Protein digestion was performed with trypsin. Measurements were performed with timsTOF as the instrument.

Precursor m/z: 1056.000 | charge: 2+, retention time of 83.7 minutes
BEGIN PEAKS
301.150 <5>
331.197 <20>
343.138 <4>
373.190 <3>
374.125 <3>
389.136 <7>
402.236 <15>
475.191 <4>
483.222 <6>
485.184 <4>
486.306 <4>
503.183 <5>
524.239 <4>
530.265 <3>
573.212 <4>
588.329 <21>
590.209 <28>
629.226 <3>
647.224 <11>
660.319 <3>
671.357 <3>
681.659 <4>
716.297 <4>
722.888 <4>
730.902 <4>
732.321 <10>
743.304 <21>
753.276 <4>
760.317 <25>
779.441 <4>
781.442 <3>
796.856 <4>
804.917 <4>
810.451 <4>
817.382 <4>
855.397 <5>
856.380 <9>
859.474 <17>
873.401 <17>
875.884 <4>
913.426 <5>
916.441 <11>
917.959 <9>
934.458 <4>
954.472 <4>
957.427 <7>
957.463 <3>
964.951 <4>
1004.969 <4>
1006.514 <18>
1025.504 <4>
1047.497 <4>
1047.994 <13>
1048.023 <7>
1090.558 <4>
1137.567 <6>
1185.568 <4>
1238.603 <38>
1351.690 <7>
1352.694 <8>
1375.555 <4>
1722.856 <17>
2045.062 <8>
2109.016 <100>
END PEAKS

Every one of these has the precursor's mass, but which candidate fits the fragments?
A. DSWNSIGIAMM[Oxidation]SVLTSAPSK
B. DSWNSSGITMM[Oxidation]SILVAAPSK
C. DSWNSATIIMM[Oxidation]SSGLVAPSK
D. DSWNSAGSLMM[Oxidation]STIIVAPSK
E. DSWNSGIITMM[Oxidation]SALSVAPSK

Candidate E.

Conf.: near certain
Explained peaks:
331.20	y3
389.14	b3
402.24	y4
475.19	a4
485.18	b4-H2O
503.18	b4
588.33	y6
590.21	b5
629.23	b6-H2O
647.22	b6
732.32	a7
743.30	b7-NH3
760.32	b7
804.92	y16++
855.40	b8-H2O
856.38	b8-NH3
859.47	y9
873.40	b8
957.43	b9-NH3
1006.51	y10
1047.50	precursor-NH3++
1137.57	y11
1238.60	y12
1351.69	y13
1352.69	y13 isotope
1722.86	y17